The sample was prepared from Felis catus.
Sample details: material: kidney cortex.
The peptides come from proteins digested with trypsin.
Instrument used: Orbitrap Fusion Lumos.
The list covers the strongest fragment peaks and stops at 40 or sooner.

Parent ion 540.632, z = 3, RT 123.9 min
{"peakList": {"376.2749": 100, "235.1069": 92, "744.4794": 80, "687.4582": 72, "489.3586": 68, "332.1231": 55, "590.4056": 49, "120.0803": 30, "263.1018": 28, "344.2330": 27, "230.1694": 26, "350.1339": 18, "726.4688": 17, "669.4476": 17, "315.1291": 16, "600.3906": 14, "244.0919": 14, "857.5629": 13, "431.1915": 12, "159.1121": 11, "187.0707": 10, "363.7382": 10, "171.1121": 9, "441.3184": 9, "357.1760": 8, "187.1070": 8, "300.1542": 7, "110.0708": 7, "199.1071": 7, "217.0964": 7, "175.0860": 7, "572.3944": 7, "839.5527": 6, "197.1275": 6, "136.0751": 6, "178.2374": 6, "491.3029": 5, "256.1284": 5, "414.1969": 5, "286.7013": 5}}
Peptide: DFSVAGGELGPTLK[+229.1629] (confident)
Formula: C70[13C]4H119N16[15N]O23
Calculated monoisotopic mass: 1618.8769 Da
Share of listed intensity explained: 92%
Bonds covered: 8 of 13
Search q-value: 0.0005
From protein: Long-chain-fatty-acid--CoA ligase ACSBG1 (ACSBG1, A0ABI7Z3X1)
Location: 756-769
Taxon: Felis catus
Measured neutral mass: 1618.874 Da
Order not fixed by the main ion series: D1-F2, V4-E8
Annotated peaks: 376.27 -> y1, 235.11 -> a2, 744.48 -> y5, 687.46 -> y4, 489.36 -> y2, 332.12 -> b3-18, 590.41 -> y3, 120.08 -> imm. F, 263.10 -> b2, 344.23 -> y4^2+, 230.17 -> whole tag, 350.13 -> b3, 726.47 -> y5-18, 669.45 -> y4-18, 315.13 -> int. AGGE, 244.09 -> int. GGE, 857.56 -> y6, 431.19 -> b4-18, 159.11 -> int. SV-28, 187.07 -> int. GE, 363.74 -> y5-18^2+, 171.11 -> int. VA, 357.18 -> int. GGEL, 187.11 -> int. SV, 300.15 -> int. GEL, 199.11 -> int. PT, 572.39 -> y3-18, 839.55 -> y6-18, 256.13 -> int. GPT, 286.70 -> y3-18^2+